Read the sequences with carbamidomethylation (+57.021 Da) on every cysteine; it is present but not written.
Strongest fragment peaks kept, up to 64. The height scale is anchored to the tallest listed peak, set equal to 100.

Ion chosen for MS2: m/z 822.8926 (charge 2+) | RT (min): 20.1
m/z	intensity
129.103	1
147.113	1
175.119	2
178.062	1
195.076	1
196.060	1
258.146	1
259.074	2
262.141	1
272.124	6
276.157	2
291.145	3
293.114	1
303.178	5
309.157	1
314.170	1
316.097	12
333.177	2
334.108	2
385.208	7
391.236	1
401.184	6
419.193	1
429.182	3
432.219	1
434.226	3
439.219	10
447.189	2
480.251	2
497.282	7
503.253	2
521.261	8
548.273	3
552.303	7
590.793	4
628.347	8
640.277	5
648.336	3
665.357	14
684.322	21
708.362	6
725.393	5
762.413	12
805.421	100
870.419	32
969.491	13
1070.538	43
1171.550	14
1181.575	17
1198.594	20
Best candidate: EM[+15.9949]GLQTVSVYSTADK
Est. probability: 99%
PTMs: oxidation on M2 | Calculated mass: 1643.7713 Da | Error: -0.4 ppm | Explained intensity: 44% | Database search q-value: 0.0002 | Protein: Biotin carboxylase (PPAR00522_LOCUS12095, A0A7S0YER7) | Residues: 63-77 | Precursor neutral mass: 1643.771 Da | Residues the ladder does not order: E1-G3, S8-V9
Marked peaks: 129.103 (y1-H2O+); 147.113 (y1+); 259.074 (b2-H2O+); 262.141 (y2+); 316.097 (b3-H2O+); 333.177 (y3+); 334.108 (b3+); 429.182 (b4-H2O+); 434.226 (y4+); 447.189 (b4+); 503.253 (y5-H2O+); 521.261 (y5+); 590.793 (y11-H2O++); 684.322 (y6+); 870.419 (y8+); 969.491 (y9+); 1070.538 (y10+); 1181.575 (y11-NH3+); 1198.594 (y11+)

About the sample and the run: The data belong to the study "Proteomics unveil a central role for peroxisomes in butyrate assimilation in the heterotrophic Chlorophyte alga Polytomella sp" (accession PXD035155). Taxon: Polytomella sp. SAG 198.80. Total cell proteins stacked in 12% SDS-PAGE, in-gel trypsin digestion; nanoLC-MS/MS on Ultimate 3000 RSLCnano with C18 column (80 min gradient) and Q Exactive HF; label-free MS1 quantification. Sample conditions: strain: SAG 198.80; material: cells; medium: HAP medium with acetate (1 gC/L); time: exponential growth phase. The proteins were cleaved with trypsin. The instrument used was Q Exactive HF.